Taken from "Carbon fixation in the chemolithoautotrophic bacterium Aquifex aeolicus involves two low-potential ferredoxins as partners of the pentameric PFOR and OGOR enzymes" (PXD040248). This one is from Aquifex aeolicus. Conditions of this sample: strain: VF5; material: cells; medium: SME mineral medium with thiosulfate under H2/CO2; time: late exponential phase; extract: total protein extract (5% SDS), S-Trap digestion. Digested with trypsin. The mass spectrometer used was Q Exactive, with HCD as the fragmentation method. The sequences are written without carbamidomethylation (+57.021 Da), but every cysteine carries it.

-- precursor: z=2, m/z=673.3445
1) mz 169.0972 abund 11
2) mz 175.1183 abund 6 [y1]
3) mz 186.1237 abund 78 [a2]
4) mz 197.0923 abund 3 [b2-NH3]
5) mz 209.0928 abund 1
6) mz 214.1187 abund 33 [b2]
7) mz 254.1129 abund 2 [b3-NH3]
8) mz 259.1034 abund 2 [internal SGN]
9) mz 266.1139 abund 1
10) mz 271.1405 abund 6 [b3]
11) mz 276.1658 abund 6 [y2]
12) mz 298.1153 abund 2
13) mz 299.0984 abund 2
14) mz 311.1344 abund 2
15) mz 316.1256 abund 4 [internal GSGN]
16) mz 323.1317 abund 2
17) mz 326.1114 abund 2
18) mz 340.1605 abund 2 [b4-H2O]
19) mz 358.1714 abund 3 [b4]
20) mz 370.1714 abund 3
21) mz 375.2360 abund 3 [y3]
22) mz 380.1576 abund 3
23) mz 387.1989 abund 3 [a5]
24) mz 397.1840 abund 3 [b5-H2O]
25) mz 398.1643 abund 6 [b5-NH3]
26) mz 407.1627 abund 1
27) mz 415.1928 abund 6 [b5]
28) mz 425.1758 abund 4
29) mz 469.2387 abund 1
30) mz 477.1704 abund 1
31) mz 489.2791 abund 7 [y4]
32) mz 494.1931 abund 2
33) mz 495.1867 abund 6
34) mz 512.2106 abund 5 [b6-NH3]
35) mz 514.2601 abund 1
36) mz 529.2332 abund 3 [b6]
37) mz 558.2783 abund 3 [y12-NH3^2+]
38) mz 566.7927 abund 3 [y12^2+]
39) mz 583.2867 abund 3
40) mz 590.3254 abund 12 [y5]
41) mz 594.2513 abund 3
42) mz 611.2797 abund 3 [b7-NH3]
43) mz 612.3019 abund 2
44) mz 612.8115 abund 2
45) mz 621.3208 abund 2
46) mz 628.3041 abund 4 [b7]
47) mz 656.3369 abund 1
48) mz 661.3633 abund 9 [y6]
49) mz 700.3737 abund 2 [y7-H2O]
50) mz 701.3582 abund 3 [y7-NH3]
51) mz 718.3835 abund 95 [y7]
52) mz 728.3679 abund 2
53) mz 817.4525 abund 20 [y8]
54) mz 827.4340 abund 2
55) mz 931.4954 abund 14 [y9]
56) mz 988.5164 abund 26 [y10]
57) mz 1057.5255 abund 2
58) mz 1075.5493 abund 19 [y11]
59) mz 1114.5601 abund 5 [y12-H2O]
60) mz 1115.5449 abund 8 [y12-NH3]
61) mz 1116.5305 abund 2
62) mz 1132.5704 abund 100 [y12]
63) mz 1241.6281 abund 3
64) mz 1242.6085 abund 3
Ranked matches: {"NVGSGNVGATNVTR": "99%"}
Modifications: none; Formula: C53H92N20O21; Calculated monoisotopic mass: 1344.6746 Da; Matched intensity: 87%; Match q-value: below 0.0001; Protein match: Glycerol-3-phosphate acyltransferase (plsY, O66905); Position in protein: 32-45; Species: Aquifex aeolicus; Neutral mass: 1344.674 Da; Stretches of unproven order: N1-V2